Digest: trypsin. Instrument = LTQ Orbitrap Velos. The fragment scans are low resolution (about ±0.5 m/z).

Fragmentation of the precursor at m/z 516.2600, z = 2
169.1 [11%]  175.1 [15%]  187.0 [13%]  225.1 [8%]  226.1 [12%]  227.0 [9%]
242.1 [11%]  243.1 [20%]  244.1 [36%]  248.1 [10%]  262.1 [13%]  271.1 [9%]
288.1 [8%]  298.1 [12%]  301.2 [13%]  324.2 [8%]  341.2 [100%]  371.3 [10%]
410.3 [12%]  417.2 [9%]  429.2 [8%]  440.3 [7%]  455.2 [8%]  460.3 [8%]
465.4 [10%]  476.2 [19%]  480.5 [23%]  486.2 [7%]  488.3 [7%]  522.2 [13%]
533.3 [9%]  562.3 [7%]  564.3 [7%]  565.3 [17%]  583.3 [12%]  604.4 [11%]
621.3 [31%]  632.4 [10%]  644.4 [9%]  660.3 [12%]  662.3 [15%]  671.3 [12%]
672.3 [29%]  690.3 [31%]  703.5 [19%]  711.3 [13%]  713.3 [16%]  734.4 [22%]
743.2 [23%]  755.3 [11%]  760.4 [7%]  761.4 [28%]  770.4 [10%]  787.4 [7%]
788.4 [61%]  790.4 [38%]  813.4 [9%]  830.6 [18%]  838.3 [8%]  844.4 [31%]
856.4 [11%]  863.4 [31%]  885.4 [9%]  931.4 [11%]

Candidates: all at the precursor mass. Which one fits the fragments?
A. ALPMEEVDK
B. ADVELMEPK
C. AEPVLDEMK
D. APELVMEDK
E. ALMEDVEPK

Answer: D
Tally of matched b and y ions: 5 for A, 5 for B, 6 for C, 10 for D and 4 for E.

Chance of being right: 99%
Peak identities:
262.1 → y2
522.2 → y4
621.3 → y5
734.4 → y6
863.4 → y7
169.1 → b2
298.1 → b3
770.4 → b7
885.4 → b8
244.1 → y2-H2O